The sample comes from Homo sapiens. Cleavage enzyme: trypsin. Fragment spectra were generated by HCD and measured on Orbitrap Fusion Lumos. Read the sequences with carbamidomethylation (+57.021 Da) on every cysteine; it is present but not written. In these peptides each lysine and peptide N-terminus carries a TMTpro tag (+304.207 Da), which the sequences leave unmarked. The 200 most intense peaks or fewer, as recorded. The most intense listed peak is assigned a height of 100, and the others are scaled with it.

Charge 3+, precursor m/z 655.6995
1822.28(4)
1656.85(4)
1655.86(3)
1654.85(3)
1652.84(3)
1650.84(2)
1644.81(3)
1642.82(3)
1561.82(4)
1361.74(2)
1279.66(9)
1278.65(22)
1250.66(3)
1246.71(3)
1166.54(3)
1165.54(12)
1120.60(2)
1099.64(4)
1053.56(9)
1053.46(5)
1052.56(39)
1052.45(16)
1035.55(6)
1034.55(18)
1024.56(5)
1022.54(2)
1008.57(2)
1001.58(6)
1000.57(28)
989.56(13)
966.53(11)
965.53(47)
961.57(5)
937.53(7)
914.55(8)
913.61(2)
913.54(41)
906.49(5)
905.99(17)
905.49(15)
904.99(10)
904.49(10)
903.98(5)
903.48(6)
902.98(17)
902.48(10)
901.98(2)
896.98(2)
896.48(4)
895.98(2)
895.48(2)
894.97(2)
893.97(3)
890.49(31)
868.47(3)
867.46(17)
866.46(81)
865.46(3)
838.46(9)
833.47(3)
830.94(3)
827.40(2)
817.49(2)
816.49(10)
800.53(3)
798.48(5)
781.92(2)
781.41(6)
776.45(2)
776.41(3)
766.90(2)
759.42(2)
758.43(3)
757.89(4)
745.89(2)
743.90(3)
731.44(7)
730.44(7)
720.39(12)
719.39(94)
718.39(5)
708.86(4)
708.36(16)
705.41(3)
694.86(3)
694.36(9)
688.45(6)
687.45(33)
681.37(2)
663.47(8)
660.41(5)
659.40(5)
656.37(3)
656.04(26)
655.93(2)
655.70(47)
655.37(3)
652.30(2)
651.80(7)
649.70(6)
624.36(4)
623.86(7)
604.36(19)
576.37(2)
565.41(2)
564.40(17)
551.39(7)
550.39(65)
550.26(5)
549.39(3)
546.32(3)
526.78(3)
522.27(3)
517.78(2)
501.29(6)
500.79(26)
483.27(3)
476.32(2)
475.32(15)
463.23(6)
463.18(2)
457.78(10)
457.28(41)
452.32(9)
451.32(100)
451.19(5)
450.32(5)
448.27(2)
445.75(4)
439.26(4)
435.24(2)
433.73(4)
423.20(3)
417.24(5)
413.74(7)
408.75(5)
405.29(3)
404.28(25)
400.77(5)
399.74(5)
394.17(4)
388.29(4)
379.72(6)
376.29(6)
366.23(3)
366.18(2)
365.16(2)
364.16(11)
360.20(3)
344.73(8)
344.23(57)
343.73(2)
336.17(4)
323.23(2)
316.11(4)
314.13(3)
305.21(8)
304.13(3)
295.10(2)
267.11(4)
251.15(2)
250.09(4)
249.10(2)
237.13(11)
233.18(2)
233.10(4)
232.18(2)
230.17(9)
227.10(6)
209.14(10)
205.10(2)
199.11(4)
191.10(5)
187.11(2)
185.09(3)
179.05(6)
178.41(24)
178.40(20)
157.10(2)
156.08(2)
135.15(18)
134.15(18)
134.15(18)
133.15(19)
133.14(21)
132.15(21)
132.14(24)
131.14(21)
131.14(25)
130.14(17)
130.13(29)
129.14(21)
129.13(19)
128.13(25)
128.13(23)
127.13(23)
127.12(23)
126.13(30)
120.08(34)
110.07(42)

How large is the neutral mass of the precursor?
A neutral mass of 1964.077 Da follows from (m/z − 1.00728) × 3.

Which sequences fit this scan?
  VAEDFVSPEHVK, probability 90%

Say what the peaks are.
110.07 immonium H, 120.08 immonium F, 126.13 reporter, 127.12 reporter, 127.13 reporter, 128.13 reporter, 128.13 reporter, 129.13 reporter, 129.14 reporter, 130.13 reporter, 130.14 reporter, 131.14 reporter, 131.14 reporter, 132.14 reporter, 132.15 reporter, 133.14 reporter, 133.15 reporter, 134.15 reporter, 134.15 reporter, 135.15 reporter, 157.10 int SP-CO, 185.09 int SP, 187.11 int VS, 199.11 int PE-CO, 209.14 int HV-CO, 227.10 int PE, 237.13 int HV, 249.10 int EH-H2O, 267.11 int EH, 305.21 intact tag, 314.13 int SPE, 316.11 int AED, 344.23 y3(2+), 344.73 y3(2+)+i, 364.16 int PEH, 365.16 int PEH+i, 366.18 int EHV, 376.29 a1, 399.74 y4-H2O(2+), 404.28 b1, 405.29 b1+i, 408.75 y4(2+), 448.27 y5-H2O(2+), 451.19 int SPEH, 451.32 y1, 452.32 y1+i, 457.28 y5(2+), 457.78 y5(2+)+i, 463.18 int AEDF, 463.23 int PEHV, 475.32 b2, 476.32 b2+i, 500.79 y6(2+), 501.29 y6(2+)+i, 550.39 y2, 551.39 y2+i, 576.37 a3, 604.36 b3, 623.86 y8(2+), 624.36 y8(2+)+i, 649.70 p-H2O(3+), 655.70 p(3+), 656.04 p(3+)+i, 656.37 p(3+)+2i, 681.37 y9(2+), 687.45 y3, 688.45 y3+i, 708.36 b10(2+), 708.86 b10(2+)+i, 719.39 b4, 720.39 b4+i, 745.89 y10(2+), 757.89 b11(2+), 781.41 y11(2+), 781.92 y11(2+)+i, 798.48 y4-H2O, 816.49 y4, 817.49 y4+i, 838.46 a5, 866.46 b5, 867.46 b5+i, 868.47 b5+2i, 913.54 y5, 914.55 y5+i, 937.53 a6, 965.53 b6, 966.53 b6+i, 1000.57 y6, 1001.58 y6+i, 1024.56 a7, 1034.55 b7-H2O, 1035.55 b7-H2O+i, 1052.56 b7, 1053.56 b7+i, 1099.64 y7, 1246.71 y8, 1250.66 a9, 1278.65 b9, 1279.66 b9+i, 1361.74 y9, 1561.82 y11